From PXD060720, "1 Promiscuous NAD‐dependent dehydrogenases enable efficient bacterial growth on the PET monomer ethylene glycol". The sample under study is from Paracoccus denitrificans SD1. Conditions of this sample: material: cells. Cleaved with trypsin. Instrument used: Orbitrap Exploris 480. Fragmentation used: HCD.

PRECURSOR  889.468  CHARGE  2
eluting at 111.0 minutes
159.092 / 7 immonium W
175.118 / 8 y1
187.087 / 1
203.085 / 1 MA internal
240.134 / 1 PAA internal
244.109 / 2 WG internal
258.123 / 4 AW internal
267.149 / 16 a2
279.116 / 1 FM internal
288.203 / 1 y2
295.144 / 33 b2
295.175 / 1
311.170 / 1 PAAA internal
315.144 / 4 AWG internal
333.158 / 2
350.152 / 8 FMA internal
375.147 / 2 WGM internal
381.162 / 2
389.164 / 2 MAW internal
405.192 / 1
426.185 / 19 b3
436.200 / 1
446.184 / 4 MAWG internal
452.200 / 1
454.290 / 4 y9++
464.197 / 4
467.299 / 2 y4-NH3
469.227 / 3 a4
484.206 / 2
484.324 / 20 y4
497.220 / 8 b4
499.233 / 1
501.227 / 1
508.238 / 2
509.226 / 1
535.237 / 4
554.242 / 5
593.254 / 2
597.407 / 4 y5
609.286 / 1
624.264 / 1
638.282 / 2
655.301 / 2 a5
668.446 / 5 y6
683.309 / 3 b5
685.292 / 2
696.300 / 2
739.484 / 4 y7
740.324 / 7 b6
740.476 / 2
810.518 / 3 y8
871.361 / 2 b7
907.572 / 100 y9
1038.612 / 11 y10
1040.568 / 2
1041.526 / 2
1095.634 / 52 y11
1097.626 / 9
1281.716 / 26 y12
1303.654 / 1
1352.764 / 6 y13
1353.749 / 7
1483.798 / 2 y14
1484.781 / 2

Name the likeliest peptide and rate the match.
* FFMAWGMPAAAIPVLR [almost certain]

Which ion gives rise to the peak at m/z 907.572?
m/z 907.572 is assigned as y9, that is, the last 9 residues (PAAAIPVLR), charge 1+.